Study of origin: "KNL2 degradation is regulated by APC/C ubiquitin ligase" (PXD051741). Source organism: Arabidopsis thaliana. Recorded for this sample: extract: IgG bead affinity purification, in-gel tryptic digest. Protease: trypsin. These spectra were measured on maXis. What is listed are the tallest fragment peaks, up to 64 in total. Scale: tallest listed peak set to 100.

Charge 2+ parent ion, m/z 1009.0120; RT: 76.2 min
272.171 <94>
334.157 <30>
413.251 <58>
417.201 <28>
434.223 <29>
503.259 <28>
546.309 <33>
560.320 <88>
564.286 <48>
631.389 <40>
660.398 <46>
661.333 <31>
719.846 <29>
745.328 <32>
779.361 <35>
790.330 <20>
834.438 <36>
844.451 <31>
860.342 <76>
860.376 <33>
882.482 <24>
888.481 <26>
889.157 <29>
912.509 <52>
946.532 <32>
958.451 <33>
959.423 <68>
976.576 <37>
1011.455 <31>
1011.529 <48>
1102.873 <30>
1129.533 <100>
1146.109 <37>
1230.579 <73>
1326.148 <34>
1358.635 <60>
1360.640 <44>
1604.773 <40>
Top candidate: LLWFVQTGLVDGWDDPR - 99%
Mods: none
Precursor mass error: -0.5 ppm
Explained intensity: 46%
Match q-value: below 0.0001
Measured neutral mass: 2016.009 Da
Order taken from the database: L1-W3, G8-L9, G12-D15, P16-R17
Peak identities: {"y2": 272.171, "y6": 745.328, "y7": 860.342, "y8": 959.423, "y10": 1129.533, "y11": 1230.579, "y12": 1358.635, "y14": 1604.773, "b3": 413.251, "b4": 560.320, "internal WF": 334.157, "internal LWFV": 546.309}